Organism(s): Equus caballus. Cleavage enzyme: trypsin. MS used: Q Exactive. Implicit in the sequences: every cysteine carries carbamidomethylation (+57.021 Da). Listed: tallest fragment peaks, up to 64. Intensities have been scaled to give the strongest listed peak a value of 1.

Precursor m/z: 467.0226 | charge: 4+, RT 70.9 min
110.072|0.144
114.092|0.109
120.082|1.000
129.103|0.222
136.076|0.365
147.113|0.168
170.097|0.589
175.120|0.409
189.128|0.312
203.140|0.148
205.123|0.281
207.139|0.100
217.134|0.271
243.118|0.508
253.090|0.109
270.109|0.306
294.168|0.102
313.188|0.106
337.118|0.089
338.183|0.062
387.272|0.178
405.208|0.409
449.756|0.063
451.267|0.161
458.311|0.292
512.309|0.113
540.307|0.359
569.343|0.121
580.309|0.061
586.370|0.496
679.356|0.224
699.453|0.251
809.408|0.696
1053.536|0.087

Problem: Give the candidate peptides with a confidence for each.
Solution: RHFVPGDPFLLQALVR
Confidence in the match: 99%

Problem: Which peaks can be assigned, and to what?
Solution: H immonium at 110.072, F immonium at 120.082, y1 at 175.120, internal-PGD at 270.109, b2 at 294.168, internal-LQA at 313.188, y3 at 387.272, b7(2+) at 405.208, y4 at 458.311, a4 at 512.309, b4 at 540.307, y5-NH3 at 569.343, y5 at 586.370, y6 at 699.453, b7 at 809.408, b9 at 1053.536